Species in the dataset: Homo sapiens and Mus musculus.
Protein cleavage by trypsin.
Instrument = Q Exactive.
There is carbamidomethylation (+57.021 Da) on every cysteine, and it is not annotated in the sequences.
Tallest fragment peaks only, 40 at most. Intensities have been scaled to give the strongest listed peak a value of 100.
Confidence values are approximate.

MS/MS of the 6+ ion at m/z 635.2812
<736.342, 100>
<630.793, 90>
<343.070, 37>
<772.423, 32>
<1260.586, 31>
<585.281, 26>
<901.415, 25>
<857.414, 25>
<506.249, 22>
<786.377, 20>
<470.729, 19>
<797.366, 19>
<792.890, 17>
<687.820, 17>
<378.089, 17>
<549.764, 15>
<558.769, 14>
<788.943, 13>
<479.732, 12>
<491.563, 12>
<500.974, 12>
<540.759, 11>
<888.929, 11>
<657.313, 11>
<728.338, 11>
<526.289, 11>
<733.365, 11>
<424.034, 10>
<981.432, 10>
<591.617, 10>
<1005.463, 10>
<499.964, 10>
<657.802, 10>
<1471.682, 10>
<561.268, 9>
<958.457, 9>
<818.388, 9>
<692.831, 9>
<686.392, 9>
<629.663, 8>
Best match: SSERTPGAATASASGAAEDGACGCLPNPGTFEECHRK, 90%
Precursor error: -1.1 ppm | Matched intensity: 71% | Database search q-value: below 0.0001 | From protein: Mitochondrial import receptor subunit TOM40 homolog (TOMM40, O96008) | Location: 53-89 | Protein's organism: Homo sapiens | Neutral mass: 3805.644 Da
Interpreted peaks: 736.342 is y12^2 | 630.793 is y10^2 | 1260.586 is y10 | 585.281 is b13-H2O^2 | 901.415 is y15^2 | 857.414 is b9 | 506.249 is b11-H2O^2 | 786.377 is b8 | 470.729 is b10-H2O^2 | 792.890 is y13^2 | 687.820 is y11^2 | 378.089 is CGC internal | 549.764 is b12-H2O^2 | 558.769 is b12^2 | 479.732 is b10^2 | 657.313 is b15-H2O^2 | 728.338 is b17-H2O^2 | 981.432 is y16^2 | 1005.463 is y7 | 657.802 is b15-NH3^2 | 1471.682 is y12 | 561.268 is b5 | 958.457 is b10 | 692.831 is b16-H2O^2